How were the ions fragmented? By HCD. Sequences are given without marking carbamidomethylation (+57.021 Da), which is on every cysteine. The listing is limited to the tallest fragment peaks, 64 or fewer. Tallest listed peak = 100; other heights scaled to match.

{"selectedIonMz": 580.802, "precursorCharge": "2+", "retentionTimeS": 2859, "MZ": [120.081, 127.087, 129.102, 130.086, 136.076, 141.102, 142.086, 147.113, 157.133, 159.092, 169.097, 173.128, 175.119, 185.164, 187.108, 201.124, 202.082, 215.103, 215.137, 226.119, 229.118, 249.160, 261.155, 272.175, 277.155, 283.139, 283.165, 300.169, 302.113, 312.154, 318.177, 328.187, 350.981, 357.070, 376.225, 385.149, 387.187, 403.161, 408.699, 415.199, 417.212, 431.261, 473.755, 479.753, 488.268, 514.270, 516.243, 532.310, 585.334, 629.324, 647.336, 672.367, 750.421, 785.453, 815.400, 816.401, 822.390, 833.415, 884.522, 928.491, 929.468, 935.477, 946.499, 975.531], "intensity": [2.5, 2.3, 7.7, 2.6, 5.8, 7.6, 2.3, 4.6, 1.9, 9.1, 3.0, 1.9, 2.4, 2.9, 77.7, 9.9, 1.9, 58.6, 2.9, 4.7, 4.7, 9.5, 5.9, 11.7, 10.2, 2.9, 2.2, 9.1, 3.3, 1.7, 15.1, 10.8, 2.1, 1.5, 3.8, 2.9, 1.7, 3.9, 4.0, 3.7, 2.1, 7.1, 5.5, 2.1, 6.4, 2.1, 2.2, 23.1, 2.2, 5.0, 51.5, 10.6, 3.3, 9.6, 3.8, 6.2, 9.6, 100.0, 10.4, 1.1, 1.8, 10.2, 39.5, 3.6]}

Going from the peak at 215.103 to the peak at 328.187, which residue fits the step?
The residue mass of leucine or isoleucine (L/I) is 113.084, which matches the gap of 113.084.

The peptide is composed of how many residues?
Peptide length = 10 residues.

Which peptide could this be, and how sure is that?
1. DVIWDTLGNK (firm, 99%)

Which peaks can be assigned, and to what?
ion	m/z
y1-H2O	129.10
y1-NH3	130.09
y1	147.11
imm(W)	159.09
a2	187.11
b2	215.10
internal-TL	215.14
y2	261.16
y3-H2O	300.17
internal-WD	302.11
y3	318.18
b3	328.19
internal-WDT-H2O	385.15
internal-DTLG	387.19
internal-WDT	403.16
y7-NH3 2+	408.70
internal-IWD	415.20
y7 2+	417.21
y4	431.26
y8 2+	473.76
b4	514.27
internal-IWDT	516.24
y5	532.31
y6-H2O	629.32
y6	647.34
y7-H2O	815.40
y7	833.42
y8-H2O	928.49
y8-NH3	929.47
y8	946.50